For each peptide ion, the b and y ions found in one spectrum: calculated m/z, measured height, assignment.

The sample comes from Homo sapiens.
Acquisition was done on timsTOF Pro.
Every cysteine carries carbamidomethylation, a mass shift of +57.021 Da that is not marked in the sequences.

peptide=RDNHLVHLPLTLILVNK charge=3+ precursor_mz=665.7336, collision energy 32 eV
436.728=999 (b7²⁺),
493.270=453 (b8²⁺),
505.834=333 (y9²⁺),
262.122=330 (b4²⁺),
368.198=320 (b6²⁺),
648.862=313 (b11²⁺),
872.449=306 (b7),
523.237=296 (b4),
261.156=283 (y2),
818.488=283 (b14²⁺),
541.796=266 (b9²⁺),
473.308=246 (y4),
699.476=233 (y6),
1010.661=216 (y9),
386.178=213 (b3),
705.404=183 (b12²⁺),
761.946=180 (b13²⁺),
868.023=173 (b15²⁺),
636.321=170 (b5),
735.390=170 (b6),
985.533=166 (b8),
457.308=160 (y8²⁺),
586.392=143 (y5),
913.608=133 (y8),
925.044=113 (b16²⁺),
360.224=83 (y3),
800.524=77 (y7)

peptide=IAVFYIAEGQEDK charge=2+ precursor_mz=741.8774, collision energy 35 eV
1052.490=999 (y9),
576.262=895 (y5),
705.305=837 (y6),
284.197=720 (b3),
707.413=720 (b6),
594.329=709 (b5),
889.426=523 (y8),
1199.558=430 (y10),
776.342=360 (y7)

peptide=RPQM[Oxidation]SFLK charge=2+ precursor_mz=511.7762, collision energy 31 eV
616.287=999 (b5),
260.197=855 (y2),
763.356=837 (b6),
382.220=639 (b3),
254.161=513 (b2),
866.444=513 (y7),
407.265=468 (y3),
876.440=468 (b7),
641.333=414 (y5),
494.297=189 (y4),
529.255=90 (b4)

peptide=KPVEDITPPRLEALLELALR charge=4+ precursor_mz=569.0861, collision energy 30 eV
780.443=999 (b14²⁺),
325.223=694 (b3),
569.293=581 (b5),
601.367=474 (y5),
688.383=474 (b12²⁺),
745.956=446 (y13²⁺),
472.324=385 (y4),
723.901=380 (b13²⁺),
901.507=342 (b16²⁺),
359.240=314 (y3),
567.319=281 (b10²⁺),
836.985=272 (b15²⁺),
697.430=244 (y12²⁺),
783.425=197 (b7),
682.377=108 (b6),
714.451=98 (y6),
288.203=47 (y2)

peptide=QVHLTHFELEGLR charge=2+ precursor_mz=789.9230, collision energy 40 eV
474.267=999 (y4),
478.277=749 (b4),
1000.521=725 (y8),
1214.653=701 (y10),
1101.569=654 (y9),
716.384=583 (b6),
716.394=571 (y6),
863.452=535 (b7),
365.193=476 (b3),
345.224=452 (y3),
587.351=440 (y5),
579.325=297 (b5),
1105.579=274 (b9),
863.462=262 (y7)